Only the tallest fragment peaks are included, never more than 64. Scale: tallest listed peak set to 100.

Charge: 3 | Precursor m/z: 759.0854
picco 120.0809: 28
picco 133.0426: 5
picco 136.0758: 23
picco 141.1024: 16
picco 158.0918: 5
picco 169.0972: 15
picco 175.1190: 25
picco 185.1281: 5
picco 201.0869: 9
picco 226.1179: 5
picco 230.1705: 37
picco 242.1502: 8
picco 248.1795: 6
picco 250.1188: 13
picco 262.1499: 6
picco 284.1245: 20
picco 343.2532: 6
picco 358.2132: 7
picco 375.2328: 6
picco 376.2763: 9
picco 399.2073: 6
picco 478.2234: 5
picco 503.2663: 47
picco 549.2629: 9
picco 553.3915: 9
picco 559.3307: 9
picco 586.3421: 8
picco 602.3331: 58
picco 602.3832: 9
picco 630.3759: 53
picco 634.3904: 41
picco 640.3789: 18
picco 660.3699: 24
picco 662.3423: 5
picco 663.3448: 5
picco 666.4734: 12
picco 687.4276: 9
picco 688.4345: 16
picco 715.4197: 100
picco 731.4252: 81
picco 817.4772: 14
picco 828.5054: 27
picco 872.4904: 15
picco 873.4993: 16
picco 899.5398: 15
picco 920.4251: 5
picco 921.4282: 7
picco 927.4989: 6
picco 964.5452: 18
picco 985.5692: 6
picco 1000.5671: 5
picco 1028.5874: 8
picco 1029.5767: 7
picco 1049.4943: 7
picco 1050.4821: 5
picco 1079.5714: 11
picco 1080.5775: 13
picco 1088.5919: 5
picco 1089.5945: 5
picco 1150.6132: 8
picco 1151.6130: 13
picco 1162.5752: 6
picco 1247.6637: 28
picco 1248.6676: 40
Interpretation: [TMT6plex]-TGDVLLAEPADFESLLLSR (confidence 0.99)
Modifications: a TMT 6/10/11-plex tag on the N-terminus
Intensity explained: 55%
Cleavages seen: 14 of 18
Precursor neutral mass: 2274.234 Da
Ions assigned:
picco 120.0809: 28 [imm(F)]
picco 133.0426: 5 [none]
picco 136.0758: 23 [none]
picco 141.1024: 16 [int(PA-CO)]
picco 158.0918: 5 [y1-NH3+]
picco 169.0972: 15 [int(PA)]
picco 175.1190: 25 [y1+]
picco 185.1281: 5 [int(LA)]
picco 201.0869: 9 [int(AE)]
picco 226.1179: 5 [none]
picco 230.1705: 37 [whole tag]
picco 242.1502: 8 [none]
picco 248.1795: 6 [none]
picco 250.1188: 13 [none]
picco 262.1499: 6 [y2+]
picco 284.1245: 20 [int(PAD)]
picco 343.2532: 6 [none]
picco 358.2132: 7 [none]
picco 375.2328: 6 [y3+]
picco 376.2763: 9 [none]
picco 399.2073: 6 [none]
picco 478.2234: 5 [none]
picco 503.2663: 47 [b3+]
picco 549.2629: 9 [none]
picco 553.3915: 9 [none]
picco 559.3307: 9 [none]
picco 586.3421: 8 [none]
picco 602.3331: 58 [b4+]
picco 602.3832: 9 [none]
picco 630.3759: 53 [none]
picco 634.3904: 41 [none]
picco 640.3789: 18 [none]
picco 660.3699: 24 [none]
picco 662.3423: 5 [none]
picco 663.3448: 5 [none]
picco 666.4734: 12 [none]
picco 687.4276: 9 [a5+]
picco 688.4345: 16 [y6+]
picco 715.4197: 100 [b5+]
picco 731.4252: 81 [none]
picco 817.4772: 14 [y7+]
picco 828.5054: 27 [b6+]
picco 872.4904: 15 [none]
picco 873.4993: 16 [none]
picco 899.5398: 15 [b7+]
picco 920.4251: 5 [none]
picco 921.4282: 7 [none]
picco 927.4989: 6 [none]
picco 964.5452: 18 [y8+]
picco 985.5692: 6 [none]
picco 1000.5671: 5 [none]
picco 1028.5874: 8 [b8+]
picco 1029.5767: 7 [none]
picco 1049.4943: 7 [none]
picco 1050.4821: 5 [none]
picco 1079.5714: 11 [y9+]
picco 1080.5775: 13 [y9+ isotope]
picco 1088.5919: 5 [none]
picco 1089.5945: 5 [none]
picco 1150.6132: 8 [y10+]
picco 1151.6130: 13 [none]
picco 1162.5752: 6 [none]
picco 1247.6637: 28 [y11+]
picco 1248.6676: 40 [y11+ isotope]

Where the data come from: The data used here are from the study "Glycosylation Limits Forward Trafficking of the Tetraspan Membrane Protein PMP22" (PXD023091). Organism: Homo sapiens. The study asks how N-glycosylation and ER quality control factors limit plasma membrane trafficking of PMP22 and its Charcot-Marie-Tooth disease variants. Myc-tagged wild type, glycosylation-deficient N41Q and unstable L16P PMP22 were expressed in HEK293 cells and co-immunoprecipitated with anti-myc beads; interacting proteins were quantified by TMT 6-plex against mock (untagged) controls. Sample conditions: strain: HEK293; material: cell lysate; treatment: anti-myc co-immunoprecipitation (PMP22 bait); extract: anti-myc immunoprecipitate; method: TMT 6-plex, MudPIT LC-MS/MS. The proteins were cleaved with trypsin. Fragmentation was carried out by HCD.